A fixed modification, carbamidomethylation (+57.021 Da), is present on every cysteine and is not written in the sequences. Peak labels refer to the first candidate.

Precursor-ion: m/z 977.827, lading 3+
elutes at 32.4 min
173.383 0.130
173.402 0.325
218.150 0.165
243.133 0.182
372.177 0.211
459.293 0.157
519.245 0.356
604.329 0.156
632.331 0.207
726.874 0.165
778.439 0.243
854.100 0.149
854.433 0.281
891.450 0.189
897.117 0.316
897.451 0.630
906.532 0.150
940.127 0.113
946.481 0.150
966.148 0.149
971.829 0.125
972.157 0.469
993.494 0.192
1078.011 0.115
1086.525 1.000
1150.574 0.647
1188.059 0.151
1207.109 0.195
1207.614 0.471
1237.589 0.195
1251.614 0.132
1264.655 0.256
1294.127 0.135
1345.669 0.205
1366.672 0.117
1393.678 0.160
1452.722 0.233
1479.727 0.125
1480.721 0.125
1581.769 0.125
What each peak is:
y2: 218.150
y4: 459.293
y7: 778.439
y8: 906.532
y11: 1207.614
y11 2+: 604.329
y12: 1264.655
y14: 1452.722
y14 2+: 726.874
y15: 1581.769
y17 2+: 891.450
y19 2+: 993.494
y21 2+: 1086.525
y23 2+: 1207.109
y24 3+: 854.100
y25 3+: 897.117
y26 3+: 940.127
b2: 243.133
b3: 372.177
b4: 519.245
b5: 632.331
b8: 946.481
b10: 1150.574
b11: 1251.614
b13: 1479.727
y21-NH3 2+: 1078.011
precursor-H2O 3+: 971.829
precursor-NH3 3+: 972.157
y24 3+ 13C: 854.433
y25 3+ 13C: 897.451
b13 13C: 1480.721
Possible sequences:
* IEEFLKGEGFTVESTGDADKGYVLQAK [confident, 99%]
Mods: none
Molecular formula: C131H203N31O45
Cleavages seen: 17 of 26
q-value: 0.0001
Protein: Uncharacterized protein (FEAC_18280, A0A0D8FTL5)
Protein's organism: Ferrimicrobium acidiphilum

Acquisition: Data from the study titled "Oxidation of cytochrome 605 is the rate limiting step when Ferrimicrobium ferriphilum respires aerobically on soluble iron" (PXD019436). Derived from Ferrimicrobium acidiphilum DSM 19497. Sample details: run type: fraction series; strain: DSM 19497; material: cells; fraction: basic reverse phase fraction 11. Cleaved with trypsin. Data were collected with HCD fragmentation on Orbitrap Fusion.